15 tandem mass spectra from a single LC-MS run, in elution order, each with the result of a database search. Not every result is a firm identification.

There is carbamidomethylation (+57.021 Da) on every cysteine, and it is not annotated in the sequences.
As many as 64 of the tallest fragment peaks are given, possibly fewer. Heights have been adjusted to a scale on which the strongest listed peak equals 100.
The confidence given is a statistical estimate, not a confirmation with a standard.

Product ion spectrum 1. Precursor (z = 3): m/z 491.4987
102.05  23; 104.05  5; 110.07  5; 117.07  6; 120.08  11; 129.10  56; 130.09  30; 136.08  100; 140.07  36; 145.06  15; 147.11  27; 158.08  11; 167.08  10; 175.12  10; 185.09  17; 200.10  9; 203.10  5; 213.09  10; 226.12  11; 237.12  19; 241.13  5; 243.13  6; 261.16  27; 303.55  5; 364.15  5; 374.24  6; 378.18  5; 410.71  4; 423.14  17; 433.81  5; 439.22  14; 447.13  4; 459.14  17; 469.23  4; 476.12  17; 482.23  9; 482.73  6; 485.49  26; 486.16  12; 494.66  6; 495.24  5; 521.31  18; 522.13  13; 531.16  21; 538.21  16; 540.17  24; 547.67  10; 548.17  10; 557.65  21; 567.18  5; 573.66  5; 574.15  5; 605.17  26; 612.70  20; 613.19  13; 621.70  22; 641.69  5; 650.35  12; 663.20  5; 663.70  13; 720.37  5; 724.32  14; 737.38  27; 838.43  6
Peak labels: Imm-Y (136.08); y1-H2O+ (129.10); y1-NH3+ (130.09); y1+ (147.11); p-H2O+++ (485.49); y9++ (540.17); a1+ (102.05); y10++ (621.70); y9-H2O++ (531.16); y10-H2O++ (612.70); y4+ (538.21); y10-NH3++ (613.19); y11-NH3++ (663.70); b2-H2O+ (213.09); Imm-M (104.05); a2+ (203.10); y3+ (378.18); y7++ (447.13)
Plausible peptides:
- ETYGEMADCCAK plus a calcium ion in place of two protons (+37.947 Da), site not determined, fairly confident, 90%
Species: Homo sapiens
Measured neutral mass: 1471.474 Da

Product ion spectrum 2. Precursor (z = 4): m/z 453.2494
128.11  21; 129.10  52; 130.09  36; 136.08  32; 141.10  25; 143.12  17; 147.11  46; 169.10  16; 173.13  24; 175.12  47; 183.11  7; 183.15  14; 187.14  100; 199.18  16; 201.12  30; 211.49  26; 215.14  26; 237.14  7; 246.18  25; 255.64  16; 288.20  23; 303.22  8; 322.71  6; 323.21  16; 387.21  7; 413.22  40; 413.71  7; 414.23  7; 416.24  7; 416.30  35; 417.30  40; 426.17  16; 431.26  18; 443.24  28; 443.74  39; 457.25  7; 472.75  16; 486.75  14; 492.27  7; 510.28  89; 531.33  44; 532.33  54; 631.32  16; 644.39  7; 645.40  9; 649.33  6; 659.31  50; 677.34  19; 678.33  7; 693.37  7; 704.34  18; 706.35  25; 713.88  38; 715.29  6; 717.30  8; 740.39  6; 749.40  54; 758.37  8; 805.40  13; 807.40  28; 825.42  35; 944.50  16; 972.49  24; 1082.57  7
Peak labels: a2+ (187.14); y4+ (510.28); y1+ (175.12); y3+ (413.22); y13++ (713.88); b2+ (215.14); y4++ (255.64); y4-H2O+ (492.27); y10+ (1082.57); y7++ (414.23)
Plausible peptides:
- TLPATSRPSAGFLPTHR at M+1, confident, 99%
Calculated monoisotopic mass: 1807.9693 Da
Species: Homo sapiens
Measured neutral mass: 1808.968 Da (M+1 peak)

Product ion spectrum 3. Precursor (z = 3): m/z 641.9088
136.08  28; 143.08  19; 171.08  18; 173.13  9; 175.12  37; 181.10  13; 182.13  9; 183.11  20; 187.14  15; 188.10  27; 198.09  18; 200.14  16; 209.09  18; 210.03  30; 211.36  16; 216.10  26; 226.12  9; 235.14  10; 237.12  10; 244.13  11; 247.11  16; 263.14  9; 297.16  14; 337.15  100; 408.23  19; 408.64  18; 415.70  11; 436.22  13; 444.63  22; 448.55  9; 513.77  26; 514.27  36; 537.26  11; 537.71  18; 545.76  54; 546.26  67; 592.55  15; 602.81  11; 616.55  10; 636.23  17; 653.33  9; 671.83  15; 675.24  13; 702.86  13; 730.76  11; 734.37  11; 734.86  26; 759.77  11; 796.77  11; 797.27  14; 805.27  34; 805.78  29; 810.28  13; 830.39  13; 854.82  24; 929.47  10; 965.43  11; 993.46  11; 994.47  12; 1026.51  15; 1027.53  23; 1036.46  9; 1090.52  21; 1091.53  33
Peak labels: y1+ (175.12); y13++ (805.27); a2+ (188.10); b2+ (216.10); y14++ (854.82); b2-H2O+ (198.09); p-NH3+++ (636.23); b3-H2O+ (297.16); y13-NH3++ M+1 (797.27); y11++ (675.24); y13-NH3++ (796.77); y8+ (965.43); y12-H2O++ (730.76); y9+ (1036.46)
Plausible peptides:
- NTVMECDACGMQQSVR with a calcium ion in place of two protons (+37.947 Da); the site is not settled, tentative, 40%
- anything else, tentative, 60%
Measured neutral mass: 1922.705 Da

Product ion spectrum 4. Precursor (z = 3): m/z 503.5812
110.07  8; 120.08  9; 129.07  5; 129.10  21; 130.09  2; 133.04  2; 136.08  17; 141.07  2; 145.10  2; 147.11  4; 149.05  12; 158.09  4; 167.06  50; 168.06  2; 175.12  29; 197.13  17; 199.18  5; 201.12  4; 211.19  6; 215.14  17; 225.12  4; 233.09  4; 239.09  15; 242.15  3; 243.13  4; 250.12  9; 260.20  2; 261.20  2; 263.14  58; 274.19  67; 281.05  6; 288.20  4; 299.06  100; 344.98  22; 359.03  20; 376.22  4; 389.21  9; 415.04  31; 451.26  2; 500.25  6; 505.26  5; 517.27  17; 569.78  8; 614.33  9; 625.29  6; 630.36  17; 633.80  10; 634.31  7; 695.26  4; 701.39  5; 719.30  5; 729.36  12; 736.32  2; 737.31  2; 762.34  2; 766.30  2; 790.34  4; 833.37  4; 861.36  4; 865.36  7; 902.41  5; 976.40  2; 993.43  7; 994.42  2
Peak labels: y2+ (274.19); y1+ (175.12); y4+ (517.27); y5+ (630.36); a2+ (215.14); y11++ (633.80); y3+ (389.21); y10++ (569.78); y4-NH3+ (500.25); y11-NH3++ (625.29); y6+ (701.39); b6-H2O+ (719.30); y1-NH3+ (158.09); b2+ (243.13); b2-H2O+ (225.12); b8-H2O+ (861.36); b7-H2O+ (790.34); b6+ (737.31)
Plausible peptides:
- ELQETNAALQDVR + a sodium ion in place of a proton (+21.982 Da) (site open), fairly confident, 90%
Species: Homo sapiens
Measured neutral mass: 1507.722 Da

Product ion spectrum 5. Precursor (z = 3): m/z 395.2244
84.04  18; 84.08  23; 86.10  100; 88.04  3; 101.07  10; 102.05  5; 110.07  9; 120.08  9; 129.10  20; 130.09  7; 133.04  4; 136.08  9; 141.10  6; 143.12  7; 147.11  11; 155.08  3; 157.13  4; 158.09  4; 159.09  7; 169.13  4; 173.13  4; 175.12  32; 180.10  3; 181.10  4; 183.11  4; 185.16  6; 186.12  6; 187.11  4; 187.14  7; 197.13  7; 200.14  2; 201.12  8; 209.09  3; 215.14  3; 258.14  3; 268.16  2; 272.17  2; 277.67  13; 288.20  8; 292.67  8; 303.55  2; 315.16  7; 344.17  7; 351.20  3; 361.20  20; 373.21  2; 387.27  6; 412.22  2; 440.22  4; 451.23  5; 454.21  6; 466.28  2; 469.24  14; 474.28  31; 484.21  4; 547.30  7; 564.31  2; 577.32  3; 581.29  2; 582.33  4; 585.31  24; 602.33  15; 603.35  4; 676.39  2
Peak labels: Imm-L/I (86.10); y1+ (175.12); y3+ (474.28); y4-NH3+ (585.31); Imm-K-NH3 (84.08); y2+ (361.20); Imm-E-H2O (84.04); b5+ (469.24); Imm-Q (101.07); Imm-W (159.09); y2-NH3+ (344.17); b3+ (315.16); b2+ (186.12); b5-H2O+ (451.23); Imm-E (102.05); y1-NH3+ (158.09); b6+ (582.33); KE internal (258.14); PG internal (155.08); b6-H2O+ (564.31); PGL internal (268.16); b4+ (412.22)
Plausible peptides:
- GKEPGLQIWR, confident, 99%
Calculated monoisotopic mass: 1182.6509 Da
Measured neutral mass: 1182.651 Da

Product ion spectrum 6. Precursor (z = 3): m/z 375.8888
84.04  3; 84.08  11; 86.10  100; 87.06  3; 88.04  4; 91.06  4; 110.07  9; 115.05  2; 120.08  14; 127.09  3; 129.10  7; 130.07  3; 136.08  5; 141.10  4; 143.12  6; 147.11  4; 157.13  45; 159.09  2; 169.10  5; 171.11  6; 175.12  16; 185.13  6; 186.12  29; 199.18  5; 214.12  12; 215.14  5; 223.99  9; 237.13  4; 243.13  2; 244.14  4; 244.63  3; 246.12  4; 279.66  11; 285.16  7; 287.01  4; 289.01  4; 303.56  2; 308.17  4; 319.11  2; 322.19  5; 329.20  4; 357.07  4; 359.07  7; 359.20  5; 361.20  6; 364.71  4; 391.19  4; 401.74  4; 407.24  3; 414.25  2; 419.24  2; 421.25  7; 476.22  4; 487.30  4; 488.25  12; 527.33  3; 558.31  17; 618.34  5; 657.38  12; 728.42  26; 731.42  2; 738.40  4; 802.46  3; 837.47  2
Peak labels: Imm-L/I (86.10); a2+ (157.13); NV-CO internal (186.12); y6+ (728.42); y4+ (558.31); y1+ (175.12); Imm-F (120.08); y5+ (657.38); NV internal (214.12); y4++ (279.66); Imm-H (110.07); y3+ (421.25); NVA internal (285.16); b2+ (185.13); VA internal (171.11); VA-CO internal (143.12); y2+ (322.19); AVH internal (308.17); y6++ (364.71); VH internal (237.13); y5++ (329.20); Imm-N (87.06); VAVH internal (407.24); y7++ (414.25)
Plausible peptides:
- AINVAVHVFR, confident, 99%
Calculated monoisotopic mass: 1124.6455 Da
Species: Homo sapiens
Measured neutral mass: 1124.645 Da

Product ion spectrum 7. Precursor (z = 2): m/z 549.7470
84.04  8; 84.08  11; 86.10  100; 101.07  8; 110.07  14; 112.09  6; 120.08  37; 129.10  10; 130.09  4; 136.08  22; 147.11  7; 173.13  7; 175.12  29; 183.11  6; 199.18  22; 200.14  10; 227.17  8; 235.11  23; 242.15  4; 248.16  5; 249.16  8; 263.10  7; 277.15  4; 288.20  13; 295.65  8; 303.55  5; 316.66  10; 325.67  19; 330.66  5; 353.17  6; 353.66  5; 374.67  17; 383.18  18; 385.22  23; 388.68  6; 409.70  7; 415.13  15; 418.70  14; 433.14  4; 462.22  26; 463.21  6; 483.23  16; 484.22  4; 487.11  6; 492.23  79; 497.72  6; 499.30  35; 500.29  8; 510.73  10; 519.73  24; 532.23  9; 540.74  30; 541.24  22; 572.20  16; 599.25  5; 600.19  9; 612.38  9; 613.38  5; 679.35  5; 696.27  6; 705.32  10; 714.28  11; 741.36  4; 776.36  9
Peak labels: Imm-L/I (86.10); y8++ (492.23); Imm-F (120.08); y4+ (499.30); p-H2O++ (540.74); y1+ (175.12); a2+ (235.11); y3-NH3+ (385.22); p-NH3++ (541.24); y6++ (383.18); y6-NH3++ (374.67); a5+ (572.20); y8-H2O++ (483.23); y7++ (418.70); y2+ (288.20); b5+ (600.19); y5+ (612.38); b2+ (263.10); y7-H2O++ (409.70); b4+ (487.11); Imm-R-NH3 (112.09)
Plausible peptides:
- DFADIPNLR with a calcium ion in place of two protons (+37.947 Da) (unlocalised), fairly confident, 90%
Species: Homo sapiens
Measured neutral mass: 1097.479 Da

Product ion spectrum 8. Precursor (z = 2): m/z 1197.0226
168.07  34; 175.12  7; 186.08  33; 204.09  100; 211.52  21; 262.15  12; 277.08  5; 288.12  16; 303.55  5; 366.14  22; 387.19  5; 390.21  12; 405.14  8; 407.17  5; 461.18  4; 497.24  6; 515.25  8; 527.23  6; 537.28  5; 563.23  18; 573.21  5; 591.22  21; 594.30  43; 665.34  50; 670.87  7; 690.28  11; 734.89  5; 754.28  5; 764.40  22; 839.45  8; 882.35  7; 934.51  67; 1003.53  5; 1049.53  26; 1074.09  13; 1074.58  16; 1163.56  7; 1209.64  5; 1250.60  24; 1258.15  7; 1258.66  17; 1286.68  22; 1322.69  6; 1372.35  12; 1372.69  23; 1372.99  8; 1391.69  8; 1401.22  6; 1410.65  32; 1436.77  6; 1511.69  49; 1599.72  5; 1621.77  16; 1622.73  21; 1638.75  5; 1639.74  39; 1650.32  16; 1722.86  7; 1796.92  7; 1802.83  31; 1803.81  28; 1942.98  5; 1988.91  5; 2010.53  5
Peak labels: y9+ (934.51); y6+ (665.34); y14+ (1511.69); y5+ (594.30); y15+ (1639.74); y13+ (1410.65); y16+ (1802.83); y10+ (1049.53); y12+ (1250.60); y7+ (764.40); y15-NH3+ (1622.73); b5+ (591.22); a5+ (563.23); y15-H2O+ (1621.77); y2+ (262.15); y3+ (390.21); b4+ (405.14); b7+ (882.35); y11+ (1163.56); y1+ (175.12); b5-CH4SO+ (527.23); b5-H2O+ (573.21); y4+ (537.28); b6+ (754.28); M(ox)E internal (277.08); y17+ (1988.91)
Plausible peptides:
- AGM(ox)EWYQTCSNN(deam)GLVAGFQSR, confident, 98%
Calculated monoisotopic mass: 2392.0212 Da
Species: Homo sapiens
Measured neutral mass: 2392.031 Da

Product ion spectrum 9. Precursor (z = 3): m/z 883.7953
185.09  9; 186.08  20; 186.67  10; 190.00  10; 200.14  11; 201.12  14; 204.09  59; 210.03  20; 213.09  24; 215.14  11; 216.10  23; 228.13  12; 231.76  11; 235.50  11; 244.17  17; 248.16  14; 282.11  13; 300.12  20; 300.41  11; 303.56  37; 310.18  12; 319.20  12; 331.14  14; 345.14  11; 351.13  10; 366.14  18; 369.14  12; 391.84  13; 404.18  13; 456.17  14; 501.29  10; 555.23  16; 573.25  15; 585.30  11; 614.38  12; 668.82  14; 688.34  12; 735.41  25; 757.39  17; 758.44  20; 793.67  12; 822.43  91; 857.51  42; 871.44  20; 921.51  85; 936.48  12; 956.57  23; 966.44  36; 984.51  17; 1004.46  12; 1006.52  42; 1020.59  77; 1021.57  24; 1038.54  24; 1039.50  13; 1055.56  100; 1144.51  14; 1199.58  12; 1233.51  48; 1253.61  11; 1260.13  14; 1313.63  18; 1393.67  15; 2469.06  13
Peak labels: b10+ (1055.56); y8+ (822.43); y9+ (921.51); y10+ (1020.59); y9-CH4SO+ (857.51); y7+ (735.41); b10-NH3+ (1038.54); y8-CH4SO+ (758.44); PDS internal (300.12); b8+ (871.44); b9+ (984.51); b7+ (757.39); PDSSSV internal (573.25); y4-NH3++ (201.12); y2+ (248.16); PDS-H2O internal (282.11); a3+ (228.13); y3+ (319.20)
Plausible peptides:
- TGPMKEINLAPDSSSVVVSGLM(ox)VATK at M+2, fairly confident, 90%
Calculated monoisotopic mass: 2646.3608 Da
Species: Homo sapiens
Measured neutral mass: 2648.364 Da (M+2 peak)

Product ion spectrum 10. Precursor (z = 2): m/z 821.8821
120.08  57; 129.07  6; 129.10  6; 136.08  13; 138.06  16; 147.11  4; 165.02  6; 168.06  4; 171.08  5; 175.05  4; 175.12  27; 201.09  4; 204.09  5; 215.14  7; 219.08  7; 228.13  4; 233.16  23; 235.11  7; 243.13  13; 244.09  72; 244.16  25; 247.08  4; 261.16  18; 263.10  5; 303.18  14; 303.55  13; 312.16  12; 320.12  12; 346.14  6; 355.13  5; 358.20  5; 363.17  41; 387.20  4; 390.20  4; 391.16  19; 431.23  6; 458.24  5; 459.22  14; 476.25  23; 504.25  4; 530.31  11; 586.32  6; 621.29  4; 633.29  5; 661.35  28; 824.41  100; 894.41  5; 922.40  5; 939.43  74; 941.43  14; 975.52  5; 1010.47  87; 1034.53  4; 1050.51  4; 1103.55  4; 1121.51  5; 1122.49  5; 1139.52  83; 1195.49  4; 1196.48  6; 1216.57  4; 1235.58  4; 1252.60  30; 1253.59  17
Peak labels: y6+ (824.41); y8+ (1010.47); y9+ (1139.52); y7+ (939.43); b3+ (244.09); Imm-F (120.08); a4+ (363.17); y10+ (1252.60); y5+ (661.35); y1+ (175.12); FL-CO internal (233.16); a5+ (476.25); b4+ (391.16); FL internal (261.16); y2+ (303.18); LE internal (243.13); Imm-Y (136.08); GDF internal (320.12); y4+ (530.31); LE-CO internal (215.14); DF-CO internal (235.11); b2+ (129.07); y9-H2O+ (1121.51); y9-NH3+ (1122.49); DF internal (263.10); y7-NH3+ (922.40); b6+ (633.29); EA internal (201.09); b5+ (504.25); FLE internal (390.20); y10-NH3+ (1235.58); NL internal (228.13)
Plausible peptides:
- AGDFLEAN(deam)YMNLQR, confident, 99%
Calculated monoisotopic mass: 1641.7457 Da
Species: Homo sapiens
Measured neutral mass: 1641.750 Da

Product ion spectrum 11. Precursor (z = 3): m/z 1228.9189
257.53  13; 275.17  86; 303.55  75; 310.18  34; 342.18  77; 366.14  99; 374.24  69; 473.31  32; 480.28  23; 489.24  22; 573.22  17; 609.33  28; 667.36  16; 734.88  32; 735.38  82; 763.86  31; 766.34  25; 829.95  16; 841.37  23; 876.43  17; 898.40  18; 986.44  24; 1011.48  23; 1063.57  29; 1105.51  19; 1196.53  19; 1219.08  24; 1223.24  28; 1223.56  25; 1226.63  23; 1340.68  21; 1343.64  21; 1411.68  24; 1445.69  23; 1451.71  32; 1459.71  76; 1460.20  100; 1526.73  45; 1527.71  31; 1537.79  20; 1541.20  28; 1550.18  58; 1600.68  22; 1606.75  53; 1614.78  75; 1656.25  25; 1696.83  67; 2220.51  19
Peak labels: y27++ (1460.20); y3+ (275.17); b3+ (342.18); y14-H2O+ (1459.71); y4+ (374.24); b27++ (1550.18); b28++ (1606.75); y27-NH3++ (1451.71); y5+ (473.31); y11+ (1063.57); b27-H2O++ (1541.20); p-NH3+++ (1223.24); b29++ (1656.25); b6+ (766.34); y26++ (1411.68); y12+ (1226.63); b4+ (489.24); y13+ (1340.68)
Plausible peptides:
- NVQFNYPHTSVTDVTQNN(deam)FHNYFGGSEIVVAGK, tentative, 40%
- NVQFNYPHTSVTDVTQN(deam)NFHNYFGGSEIVVAGK, doubtful, 35%
- NVQFNYPHTSVTDVTQ(deam)NNFHNYFGGSEIVVAGK, doubtful, 10%
- anything else, doubtful, 15%
Positional isomers that this scan does not fully resolve.
Species: Homo sapiens
Measured neutral mass: 3683.735 Da

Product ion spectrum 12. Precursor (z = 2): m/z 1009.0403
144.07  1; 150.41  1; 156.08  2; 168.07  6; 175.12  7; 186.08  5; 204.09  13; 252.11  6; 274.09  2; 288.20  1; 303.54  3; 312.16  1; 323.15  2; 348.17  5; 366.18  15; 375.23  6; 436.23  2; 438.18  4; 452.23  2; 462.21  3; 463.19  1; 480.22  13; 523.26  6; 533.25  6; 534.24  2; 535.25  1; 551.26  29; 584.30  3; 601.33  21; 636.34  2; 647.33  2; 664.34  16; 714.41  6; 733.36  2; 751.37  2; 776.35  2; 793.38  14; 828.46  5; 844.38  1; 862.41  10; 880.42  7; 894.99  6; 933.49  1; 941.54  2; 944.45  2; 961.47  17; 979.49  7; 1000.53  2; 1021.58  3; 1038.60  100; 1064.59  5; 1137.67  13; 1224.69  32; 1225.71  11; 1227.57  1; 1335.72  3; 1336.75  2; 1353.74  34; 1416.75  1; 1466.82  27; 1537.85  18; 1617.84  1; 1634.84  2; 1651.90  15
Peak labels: y9+ (1038.60); y12+ (1353.74); y11+ (1224.69); b5+ (551.26); y13+ (1466.82); y5+ (601.33); y14+ (1537.85); b9-H2O+ (961.47); b6+ (664.34); b3+ (366.18); y15+ (1651.90); b7+ (793.38); y10+ (1137.67); b4+ (480.22); b8-H2O+ (862.41); b8+ (880.42); b9+ (979.49); y1+ (175.12); HN internal (252.11); y3+ (375.23); a5+ (523.26); y6+ (714.41); b5-H2O+ (533.25); y16++ (894.99); y7+ (828.46); b3-H2O+ (348.17); DHNA internal (438.18); y5-NH3+ (584.30); y12-H2O+ (1335.72); y9-NH3+ (1021.58); b4-H2O+ (462.21); y8+ (941.54); HNA internal (323.15); p-NH3++ (1000.53); a4+ (452.23); b5-NH3+ (534.24); HNAL internal (436.23); b7-NH3+ (776.35); y2+ (288.20); b13+ (1416.75); b4-NH3+ (463.19)
Plausible peptides:
- LDHNALESVPLNLPESLR, confident, 99%
Calculated monoisotopic mass: 2016.0640 Da
Species: Homo sapiens
Measured neutral mass: 2016.066 Da

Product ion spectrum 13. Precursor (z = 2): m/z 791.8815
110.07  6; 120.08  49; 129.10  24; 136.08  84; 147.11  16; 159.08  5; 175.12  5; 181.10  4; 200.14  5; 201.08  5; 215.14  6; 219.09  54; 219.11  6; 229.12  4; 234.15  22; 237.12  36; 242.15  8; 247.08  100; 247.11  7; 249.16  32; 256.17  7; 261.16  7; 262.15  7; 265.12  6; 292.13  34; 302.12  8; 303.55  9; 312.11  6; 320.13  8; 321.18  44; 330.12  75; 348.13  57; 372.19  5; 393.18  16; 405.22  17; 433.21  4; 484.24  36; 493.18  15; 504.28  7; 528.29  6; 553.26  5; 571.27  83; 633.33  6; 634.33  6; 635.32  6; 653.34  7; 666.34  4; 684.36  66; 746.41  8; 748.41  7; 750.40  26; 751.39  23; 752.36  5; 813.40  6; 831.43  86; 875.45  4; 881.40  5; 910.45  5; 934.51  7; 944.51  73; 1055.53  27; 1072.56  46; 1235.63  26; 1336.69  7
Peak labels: y7+ (831.43); Imm-Y (136.08); y5+ (571.27); y8+ (944.51); y6+ (684.36); Imm-F (120.08); y9+ (1072.56); y3+ (321.18); y4+ (484.24); TY-CO internal (237.12); YQ internal (292.13); y9-NH3+ (1055.53); y10+ (1235.63); y1-H2O+ (129.10); y2+ (234.15); YQL internal (405.22); y1+ (147.11); TYQ internal (393.18); QL internal (242.15); y11+ (1336.69); LF internal (261.16); TY-H2O internal (247.11); TY internal (265.12); y7-H2O+ (813.40); y5-H2O+ (553.26); y6-H2O+ (666.34)
Plausible peptides:
- N(deam)ETYQLFLSYSSK at M+2, fairly confident, 90%
Calculated monoisotopic mass: 1579.7406 Da
Species: Homo sapiens
Measured neutral mass: 1581.748 Da (M+2 peak)

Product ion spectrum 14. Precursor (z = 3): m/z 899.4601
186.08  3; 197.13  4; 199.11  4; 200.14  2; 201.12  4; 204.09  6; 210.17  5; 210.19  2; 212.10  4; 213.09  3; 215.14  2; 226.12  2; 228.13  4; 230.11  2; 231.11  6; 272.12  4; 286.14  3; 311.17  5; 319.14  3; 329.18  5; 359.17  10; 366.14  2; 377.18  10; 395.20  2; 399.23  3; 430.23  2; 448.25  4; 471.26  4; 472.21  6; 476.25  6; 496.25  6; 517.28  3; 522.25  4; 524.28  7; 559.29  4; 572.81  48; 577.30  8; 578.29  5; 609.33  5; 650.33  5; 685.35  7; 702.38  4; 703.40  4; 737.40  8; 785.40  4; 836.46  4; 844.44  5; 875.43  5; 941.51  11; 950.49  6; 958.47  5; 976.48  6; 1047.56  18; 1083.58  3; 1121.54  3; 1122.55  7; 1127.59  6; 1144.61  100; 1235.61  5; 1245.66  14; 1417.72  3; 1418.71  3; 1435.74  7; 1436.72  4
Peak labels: y10+ (1144.61); y10++ (572.81); y9+ (1047.56); y11+ (1245.66); b3-H2O+ (359.17); b3+ (377.18); b5+ (577.30); y6+ (737.40); y9++ (524.28); y12+ (1435.74); y4+ (496.25); b2-H2O+ (231.11); b4+ (476.25); y8+ (950.49); y10-NH3+ (1127.59); y5+ (609.33); PNV internal (311.17); TQV internal (329.18); b5-H2O+ (559.29); y7+ (836.46); VT internal (201.12); QV internal (228.13); TP internal (199.11); LT-H2O internal (197.13); a4+ (448.25); PN internal (212.10); y12-NH3+ (1418.71); VTPT internal (399.23); QW(kyn) internal (319.14); y12-H2O+ (1417.72); PTS internal (286.14); y3+ (395.20); LT internal (215.14); QV-CO internal (200.14); TQ internal (230.11)
Plausible peptides:
- FTQVTPTSLSAQW(kyn)TPPNVQLTGYR, fairly confident, 90%
Calculated monoisotopic mass: 2695.3606 Da
Species: Homo sapiens
Measured neutral mass: 2695.358 Da

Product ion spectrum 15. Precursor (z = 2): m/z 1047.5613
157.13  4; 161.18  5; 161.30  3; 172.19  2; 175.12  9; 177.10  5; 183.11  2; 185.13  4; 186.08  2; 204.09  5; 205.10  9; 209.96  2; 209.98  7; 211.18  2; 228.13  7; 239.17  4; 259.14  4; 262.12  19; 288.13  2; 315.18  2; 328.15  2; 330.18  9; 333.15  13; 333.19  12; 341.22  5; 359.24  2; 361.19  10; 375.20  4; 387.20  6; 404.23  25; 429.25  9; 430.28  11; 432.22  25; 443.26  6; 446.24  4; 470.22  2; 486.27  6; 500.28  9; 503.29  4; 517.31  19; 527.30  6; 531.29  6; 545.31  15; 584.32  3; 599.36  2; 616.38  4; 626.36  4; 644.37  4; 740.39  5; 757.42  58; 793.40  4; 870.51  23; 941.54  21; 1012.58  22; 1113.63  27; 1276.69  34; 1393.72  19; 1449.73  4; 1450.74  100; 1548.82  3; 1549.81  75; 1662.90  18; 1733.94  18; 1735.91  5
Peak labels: y7+ (757.42); y12+ (1276.69); y11+ (1113.63); b5+ (432.22); a5+ (404.23); y8+ (870.51); y10+ (1012.58); y9+ (941.54); b3+ (262.12); a6+ (517.31); b6+ (545.31); a4+ (333.19); y4+ (430.28); b4+ (361.19); y1+ (175.12); b2+ (205.10); GVA internal (228.13); b6-H2O+ (527.30); y7-NH3+ (740.39); a2+ (177.10); GVAI internal (341.22); b7-H2O+ (626.36); a7+ (616.38); AI internal (185.13); b7+ (644.37); AI-CO internal (157.13); FGVA internal (375.20); y3+ (359.24); PTEAA internal (470.22); PTE internal (328.15)
Plausible peptides:
- GFGVAIVGN(deam)YTAALPTEAALR at M+2, fairly confident, 90%
Calculated monoisotopic mass: 2091.1001 Da
Species: Homo sapiens
Measured neutral mass: 2093.108 Da (M+2 peak)

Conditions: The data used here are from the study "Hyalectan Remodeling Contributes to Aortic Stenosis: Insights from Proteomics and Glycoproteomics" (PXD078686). The sample is from Homo sapiens. Human aortic valve leaflets from heart transplant donors (controls) and from patients with calcific aortic valve disease, the latter split into noncalcified and calcified regions, were profiled by extracellular matrix proteomics to study hyalectan remodelling. This dataset holds the guanidine hydrochloride (core matrisome) extracts. Conditions of this sample: material: aortic valve leaflet; extract: 4 M guanidine hydrochloride extract (core matrisome), deglycosylated. The digest was prepared with trypsin. Spectra from Q Exactive HF, fragmentation method HCD.